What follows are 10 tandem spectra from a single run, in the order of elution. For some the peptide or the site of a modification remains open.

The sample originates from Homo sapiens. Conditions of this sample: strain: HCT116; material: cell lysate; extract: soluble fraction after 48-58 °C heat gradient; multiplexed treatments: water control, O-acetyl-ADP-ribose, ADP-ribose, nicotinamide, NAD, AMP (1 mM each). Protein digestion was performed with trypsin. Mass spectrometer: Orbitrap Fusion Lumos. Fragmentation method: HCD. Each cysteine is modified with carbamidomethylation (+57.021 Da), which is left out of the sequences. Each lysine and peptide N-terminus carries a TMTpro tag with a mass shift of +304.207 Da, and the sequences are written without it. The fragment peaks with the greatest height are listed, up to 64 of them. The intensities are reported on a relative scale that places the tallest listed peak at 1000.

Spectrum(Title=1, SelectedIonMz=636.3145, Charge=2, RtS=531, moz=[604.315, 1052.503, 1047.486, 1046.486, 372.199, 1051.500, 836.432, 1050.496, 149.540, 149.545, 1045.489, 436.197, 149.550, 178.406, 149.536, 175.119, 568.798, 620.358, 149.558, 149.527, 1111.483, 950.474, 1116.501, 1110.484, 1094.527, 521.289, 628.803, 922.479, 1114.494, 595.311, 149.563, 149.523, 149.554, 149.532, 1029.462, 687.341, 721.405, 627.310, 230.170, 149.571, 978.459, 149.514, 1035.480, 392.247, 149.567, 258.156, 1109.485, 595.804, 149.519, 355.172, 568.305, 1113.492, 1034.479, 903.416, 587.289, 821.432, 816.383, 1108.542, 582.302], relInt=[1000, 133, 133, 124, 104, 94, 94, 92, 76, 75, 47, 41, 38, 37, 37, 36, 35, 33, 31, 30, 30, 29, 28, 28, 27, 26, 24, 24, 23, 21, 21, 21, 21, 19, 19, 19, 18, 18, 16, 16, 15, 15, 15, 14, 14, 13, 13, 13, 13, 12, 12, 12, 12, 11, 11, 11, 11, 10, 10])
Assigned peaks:
604.315	precursor-64^2
372.199	y_3-64
836.432	b_5
436.197	y_3
175.119	y_1
620.358	b_3
950.474	b_6
521.289	b_2
922.479	a_6
687.341	y_6-64
721.405	b_4
627.310	precursor-18^2
392.247	b_1
258.156	y_2-64
816.383	y_7-64
Peptide call: SEVTDNM(ox)R - fairly high, 90%
Elemental formula: C44[13C]7H87N13[15N]2O20S
Share of listed intensity explained: 50%
Precursor neutral mass: 1270.614 Da

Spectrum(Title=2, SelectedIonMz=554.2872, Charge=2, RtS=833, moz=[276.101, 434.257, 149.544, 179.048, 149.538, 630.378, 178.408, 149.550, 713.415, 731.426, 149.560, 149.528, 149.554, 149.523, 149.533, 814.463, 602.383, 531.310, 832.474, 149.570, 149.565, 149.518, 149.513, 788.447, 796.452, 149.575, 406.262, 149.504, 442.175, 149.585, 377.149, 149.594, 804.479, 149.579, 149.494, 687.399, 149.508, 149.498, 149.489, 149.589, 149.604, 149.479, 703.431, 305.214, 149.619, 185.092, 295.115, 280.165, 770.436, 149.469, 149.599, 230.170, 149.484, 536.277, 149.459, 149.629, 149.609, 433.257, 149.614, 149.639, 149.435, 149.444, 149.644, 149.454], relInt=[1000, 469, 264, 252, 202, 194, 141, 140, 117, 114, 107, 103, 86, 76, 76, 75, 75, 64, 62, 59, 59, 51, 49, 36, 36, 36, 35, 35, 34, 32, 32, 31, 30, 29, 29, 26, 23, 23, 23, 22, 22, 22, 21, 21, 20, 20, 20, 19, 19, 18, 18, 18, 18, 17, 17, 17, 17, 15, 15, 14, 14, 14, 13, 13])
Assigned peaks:
276.101	y_2
434.257	b_1
179.048	y_1
630.378	b_3
713.415	b_4-18
731.426	b_4
814.463	b_5-18
602.383	a_3
531.310	b_2
832.474	b_5
406.262	a_1
377.149	y_3
804.479	a_5
703.431	a_4
305.214	cleaved tag
Peptide call: EPVTTPC - high, 98%
Elemental formula: C41[13C]7H79N9[15N]2O16S
Share of listed intensity explained: 54%
Precursor neutral mass: 1106.560 Da

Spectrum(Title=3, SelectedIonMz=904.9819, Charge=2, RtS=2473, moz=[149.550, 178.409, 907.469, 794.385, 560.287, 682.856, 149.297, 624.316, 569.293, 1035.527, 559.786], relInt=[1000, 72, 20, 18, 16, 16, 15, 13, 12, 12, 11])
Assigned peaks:
907.469	b_6
794.385	b_5
1035.527	b_7
Peptide call: TEDSGLQTQVIAAAT - low, 60%
Precursor neutral mass: 1807.949 Da

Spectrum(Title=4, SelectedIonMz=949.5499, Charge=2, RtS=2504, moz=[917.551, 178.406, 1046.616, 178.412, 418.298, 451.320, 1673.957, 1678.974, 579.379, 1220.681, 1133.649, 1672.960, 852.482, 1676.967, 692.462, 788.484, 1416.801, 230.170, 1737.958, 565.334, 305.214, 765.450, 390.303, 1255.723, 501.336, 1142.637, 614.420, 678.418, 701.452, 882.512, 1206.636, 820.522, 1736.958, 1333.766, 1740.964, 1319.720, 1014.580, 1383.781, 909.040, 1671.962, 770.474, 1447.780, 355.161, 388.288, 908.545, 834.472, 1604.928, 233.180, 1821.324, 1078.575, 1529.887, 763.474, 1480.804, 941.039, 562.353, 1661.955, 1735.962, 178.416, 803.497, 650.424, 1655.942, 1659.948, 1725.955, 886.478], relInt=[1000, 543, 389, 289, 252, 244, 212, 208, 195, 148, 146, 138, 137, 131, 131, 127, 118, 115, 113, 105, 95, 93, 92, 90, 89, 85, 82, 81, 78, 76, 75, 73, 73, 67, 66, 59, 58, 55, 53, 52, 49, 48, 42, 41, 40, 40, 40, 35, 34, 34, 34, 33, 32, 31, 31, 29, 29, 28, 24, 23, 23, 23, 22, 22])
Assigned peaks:
917.551	precursor-64^2
1046.616	y_6
418.298	b_1
451.320	y_1
579.379	y_2
1220.681	y_8
1133.649	y_7
852.482	b_5
692.462	y_3
788.484	b_5-64
1416.801	y_10-64
565.334	b_2
305.214	cleaved tag
765.450	b_4
390.303	a_1
1255.723	b_9-64
501.336	b_2-64
1142.637	b_8-64
614.420	b_3-64
678.418	b_3
701.452	b_4-64
1206.636	b_8
820.522	y_4
1333.766	y_9
1319.720	b_9
1014.580	b_7-64
1383.781	b_10-64
1447.780	b_10
355.161	int PEQ
834.472	b_5-18
1078.575	b_7
1480.804	y_10
941.039	precursor-17^2
562.353	y_2-17
803.497	y_4-17
650.424	a_3
Peptide call: LM(ox)LSSPEQIQK - high, 99%
Elemental formula: C71[13C]14H146N16[15N]4O25S
Share of listed intensity explained: 64%
Precursor neutral mass: 1897.085 Da

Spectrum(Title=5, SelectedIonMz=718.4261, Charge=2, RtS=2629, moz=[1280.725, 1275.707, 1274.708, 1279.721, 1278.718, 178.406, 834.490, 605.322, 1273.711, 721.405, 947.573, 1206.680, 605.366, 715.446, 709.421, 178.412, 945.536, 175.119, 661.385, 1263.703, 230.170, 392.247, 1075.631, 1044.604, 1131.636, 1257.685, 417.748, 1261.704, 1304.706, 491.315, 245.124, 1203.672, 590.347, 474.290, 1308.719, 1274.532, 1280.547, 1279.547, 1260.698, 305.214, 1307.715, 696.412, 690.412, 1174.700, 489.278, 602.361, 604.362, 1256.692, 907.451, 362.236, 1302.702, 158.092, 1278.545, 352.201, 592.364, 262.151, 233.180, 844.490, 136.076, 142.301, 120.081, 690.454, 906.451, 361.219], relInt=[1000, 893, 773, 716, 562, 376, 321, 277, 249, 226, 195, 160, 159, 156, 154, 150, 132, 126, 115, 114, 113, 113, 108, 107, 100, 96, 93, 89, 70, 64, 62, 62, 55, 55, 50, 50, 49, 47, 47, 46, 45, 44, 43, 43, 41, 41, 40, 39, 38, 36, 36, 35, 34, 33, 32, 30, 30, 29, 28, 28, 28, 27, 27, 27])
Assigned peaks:
834.490	b_4
721.405	b_3
715.446	y_7
709.421	precursor-18^2
175.119	y_1
1075.631	b_7
1261.704	b_9
245.124	y_2-17
305.214	cleaved tag
1174.700	b_8
602.361	y_6
158.092	y_1-17
592.364	b_2
262.151	y_2
844.490	y_8
361.219	y_3
Peptide call: MRELAAVVSR - high, 98%
Elemental formula: C55[13C]7H111N17[15N]2O17S
Share of listed intensity explained: 17%
Precursor neutral mass: 1434.838 Da

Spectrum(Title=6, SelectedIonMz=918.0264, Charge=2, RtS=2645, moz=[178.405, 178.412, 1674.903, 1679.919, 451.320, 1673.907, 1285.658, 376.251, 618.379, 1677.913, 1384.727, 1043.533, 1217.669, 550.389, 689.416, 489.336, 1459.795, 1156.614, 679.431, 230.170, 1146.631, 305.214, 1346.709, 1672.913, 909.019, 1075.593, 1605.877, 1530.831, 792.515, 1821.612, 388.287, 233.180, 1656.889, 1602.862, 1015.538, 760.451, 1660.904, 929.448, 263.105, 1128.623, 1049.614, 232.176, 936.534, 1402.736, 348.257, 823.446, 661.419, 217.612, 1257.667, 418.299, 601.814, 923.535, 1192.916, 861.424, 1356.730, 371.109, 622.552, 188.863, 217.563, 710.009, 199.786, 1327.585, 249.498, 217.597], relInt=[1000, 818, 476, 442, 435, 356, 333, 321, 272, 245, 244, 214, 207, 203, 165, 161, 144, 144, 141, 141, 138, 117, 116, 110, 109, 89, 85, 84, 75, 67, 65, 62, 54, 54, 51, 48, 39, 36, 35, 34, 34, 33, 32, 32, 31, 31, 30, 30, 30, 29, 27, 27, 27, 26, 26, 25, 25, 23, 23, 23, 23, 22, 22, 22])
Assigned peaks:
451.320	y_1
1285.658	b_10
376.251	b_1
618.379	b_3
1384.727	b_11
1043.533	b_8
1217.669	y_9
550.389	y_2
689.416	b_4
489.336	b_2
1459.795	y_11
1156.614	b_9
679.431	y_3
1146.631	y_8
305.214	cleaved tag
1346.709	y_10
909.019	precursor-18^2
1075.593	y_7
792.515	y_4
1015.538	a_8
760.451	b_5
1128.623	y_8-18
348.257	a_1
661.419	y_3-18
1257.667	a_10
1356.730	a_11
Peptide call: ALEAAN(-nh3)GELEVK - medium, 70%
Precursor neutral mass: 1834.038 Da

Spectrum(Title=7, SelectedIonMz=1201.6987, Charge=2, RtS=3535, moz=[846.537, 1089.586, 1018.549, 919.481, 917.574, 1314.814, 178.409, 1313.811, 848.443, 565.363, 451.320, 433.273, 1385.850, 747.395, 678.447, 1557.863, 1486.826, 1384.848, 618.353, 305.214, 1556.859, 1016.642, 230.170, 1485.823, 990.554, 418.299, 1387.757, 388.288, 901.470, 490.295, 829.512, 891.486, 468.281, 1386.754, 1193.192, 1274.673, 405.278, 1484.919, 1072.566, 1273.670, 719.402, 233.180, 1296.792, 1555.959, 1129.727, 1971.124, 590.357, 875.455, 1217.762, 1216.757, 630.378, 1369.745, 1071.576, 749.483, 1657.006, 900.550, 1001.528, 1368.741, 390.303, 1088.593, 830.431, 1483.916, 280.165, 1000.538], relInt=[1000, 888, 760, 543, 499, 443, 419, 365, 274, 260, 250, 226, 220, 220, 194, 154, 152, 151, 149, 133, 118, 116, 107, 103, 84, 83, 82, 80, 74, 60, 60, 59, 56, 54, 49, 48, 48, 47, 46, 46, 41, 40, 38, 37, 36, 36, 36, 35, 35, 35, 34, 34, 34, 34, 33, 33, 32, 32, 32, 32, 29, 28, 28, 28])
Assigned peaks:
846.537	y_5
1089.586	b_8
1018.549	b_7
919.481	b_6
917.574	y_6
1314.814	y_10 iso1
1313.811	y_10
848.443	b_5
565.363	y_2
451.320	y_1
433.273	b_1
1385.850	y_11 iso1
747.395	b_4
678.447	y_3
1557.863	b_13 iso1
1486.826	b_12 iso1
1384.848	y_11
618.353	b_3
305.214	cleaved tag
1556.859	b_13
1016.642	y_7
1485.823	b_12
990.554	a_7
1387.757	b_11 iso1
901.470	b_6-18
490.295	b_2
829.512	y_5-17
891.486	a_6
468.281	int PSLVA
1386.754	b_11
1193.192	precursor-17^2
1274.673	b_10 iso1
405.278	a_1
1484.919	y_12 iso1
1072.566	b_8-17
1273.670	b_10
719.402	a_4
1296.792	y_10-17
1129.727	y_8
590.357	a_3
1217.762	y_9 iso1
1216.757	y_9
1369.745	b_11-18 iso1
1071.576	b_8-18
749.483	y_4
900.550	y_6-17
1001.528	b_7-17
1368.741	b_11-18
830.431	b_5-18
1483.916	y_12
1000.538	b_7-18
Peptide call: QGQETAVAPSLVAPALNK - high, 99%
Elemental formula: C94[13C]14H182N24[15N]4O32
Share of listed intensity explained: 90%
Precursor neutral mass: 2401.383 Da

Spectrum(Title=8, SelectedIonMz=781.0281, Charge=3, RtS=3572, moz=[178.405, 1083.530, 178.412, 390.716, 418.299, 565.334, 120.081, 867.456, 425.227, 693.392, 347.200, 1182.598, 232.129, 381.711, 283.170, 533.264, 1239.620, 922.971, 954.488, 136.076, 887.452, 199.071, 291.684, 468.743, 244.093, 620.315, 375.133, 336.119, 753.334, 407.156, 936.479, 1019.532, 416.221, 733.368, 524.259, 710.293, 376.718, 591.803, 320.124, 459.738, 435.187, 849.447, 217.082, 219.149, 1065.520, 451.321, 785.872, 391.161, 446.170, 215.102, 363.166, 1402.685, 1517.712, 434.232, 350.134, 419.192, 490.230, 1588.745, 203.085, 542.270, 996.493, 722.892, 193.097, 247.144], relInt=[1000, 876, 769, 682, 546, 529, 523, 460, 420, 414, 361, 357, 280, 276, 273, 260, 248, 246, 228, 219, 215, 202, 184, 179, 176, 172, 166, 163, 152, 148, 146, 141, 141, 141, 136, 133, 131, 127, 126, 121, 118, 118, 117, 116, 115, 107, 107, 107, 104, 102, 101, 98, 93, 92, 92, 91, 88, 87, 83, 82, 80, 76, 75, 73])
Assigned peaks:
1083.530	b_7
418.299	b_1
565.334	b_2
120.081	F immonium
867.456	b_5
693.392	b_3
1182.598	b_8
232.129	y_2
1239.620	b_9
954.488	b_6
136.076	Y immonium
244.093	int AGD
375.133	int MAGD
336.119	int GYD
407.156	int GYDA
936.479	b_6-18
1019.532	b_7-64
320.124	int GDF
435.187	int VGYD
849.447	b_5-18
1065.520	b_7-18
391.161	int AGDF
215.102	y_2-17
1402.685	b_10
1517.712	b_11
350.134	int YDA
419.192	int GDFV
1588.745	b_12
Peptide call: IM(ox)QSSSEVGYDAMAGDFVN - high, 99%
Elemental formula: C93[13C]7H154N22[15N]2O36S2
Share of listed intensity explained: 47%
Precursor neutral mass: 2340.062 Da

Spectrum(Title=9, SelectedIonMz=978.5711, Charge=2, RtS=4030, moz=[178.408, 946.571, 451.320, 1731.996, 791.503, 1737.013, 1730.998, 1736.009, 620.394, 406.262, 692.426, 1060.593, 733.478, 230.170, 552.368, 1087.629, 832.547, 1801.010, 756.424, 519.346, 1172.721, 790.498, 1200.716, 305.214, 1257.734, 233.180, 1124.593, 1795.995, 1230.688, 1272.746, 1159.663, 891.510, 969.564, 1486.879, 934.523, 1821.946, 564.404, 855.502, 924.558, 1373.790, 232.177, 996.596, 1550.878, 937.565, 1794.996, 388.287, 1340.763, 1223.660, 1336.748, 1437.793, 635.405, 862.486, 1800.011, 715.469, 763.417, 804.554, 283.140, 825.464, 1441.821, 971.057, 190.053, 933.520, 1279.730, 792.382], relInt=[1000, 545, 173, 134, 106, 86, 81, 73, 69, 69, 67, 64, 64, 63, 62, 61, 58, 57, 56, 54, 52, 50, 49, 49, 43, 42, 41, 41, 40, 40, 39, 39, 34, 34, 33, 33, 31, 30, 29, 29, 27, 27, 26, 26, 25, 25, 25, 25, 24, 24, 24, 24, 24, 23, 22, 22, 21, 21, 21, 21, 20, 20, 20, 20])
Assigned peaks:
946.571	precursor-64^2
451.320	y_1
620.394	b_3
406.262	b_1
692.426	y_4-64
1060.593	y_8-64
733.478	b_4
552.368	y_2
1087.629	b_8
832.547	b_5
756.424	y_4
519.346	b_2
1172.721	a_9
1200.716	b_9
305.214	cleaved tag
1257.734	b_10
1124.593	y_8
1272.746	y_10-64
1159.663	y_9-64
969.564	precursor-18^2
1486.879	y_12-64
1373.790	y_11-64
1550.878	y_12
1223.660	y_9
1336.748	y_10
1437.793	y_11
635.405	y_3-64
715.469	b_4-18
804.554	a_5
1441.821	b_12-64
Peptide call: TLTIVDT(-h2o)GIGM(ox)TK - very low, 30%; else TLTIVD(-h2o)TGIGM(ox)TK - very low, 30%; else TLTLVD(-h2o)TGIGM(ox)TK - very low, 30%
Precursor neutral mass: 1955.128 Da

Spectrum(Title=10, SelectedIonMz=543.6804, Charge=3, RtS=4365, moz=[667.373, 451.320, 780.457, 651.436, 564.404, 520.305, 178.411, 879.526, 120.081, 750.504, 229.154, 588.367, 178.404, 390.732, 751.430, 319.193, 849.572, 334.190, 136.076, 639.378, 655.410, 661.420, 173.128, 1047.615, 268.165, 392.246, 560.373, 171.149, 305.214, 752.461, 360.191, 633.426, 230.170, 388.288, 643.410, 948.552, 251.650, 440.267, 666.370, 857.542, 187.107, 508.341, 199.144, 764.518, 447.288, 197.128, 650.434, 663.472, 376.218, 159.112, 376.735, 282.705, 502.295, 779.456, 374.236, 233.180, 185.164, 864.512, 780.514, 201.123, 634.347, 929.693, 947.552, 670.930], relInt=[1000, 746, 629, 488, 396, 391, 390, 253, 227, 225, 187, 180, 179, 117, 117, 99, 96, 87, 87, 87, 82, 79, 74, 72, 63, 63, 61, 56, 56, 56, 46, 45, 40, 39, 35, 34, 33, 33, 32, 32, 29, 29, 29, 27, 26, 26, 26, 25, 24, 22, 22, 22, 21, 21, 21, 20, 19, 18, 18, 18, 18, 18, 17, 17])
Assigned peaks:
667.373	b_3
451.320	y_1
780.457	b_4
651.436	y_3
564.404	y_2
520.305	b_2
879.526	b_5
120.081	F immonium
750.504	y_4
849.572	y_5
639.378	a_3
173.128	int SL-28
1047.615	b_7-18
392.246	b_1
171.149	int VV-28
305.214	cleaved tag
752.461	a_4
633.426	y_3-18
187.107	int VS
199.144	int VV
159.112	int VS-28
282.705	y_2^2
502.295	b_2-18
201.123	int SL
Peptide call: SQFIVVSLK - high, 99%
Elemental formula: C64[13C]14H131N13[15N]4O19
Share of listed intensity explained: 68%
Precursor neutral mass: 1628.019 Da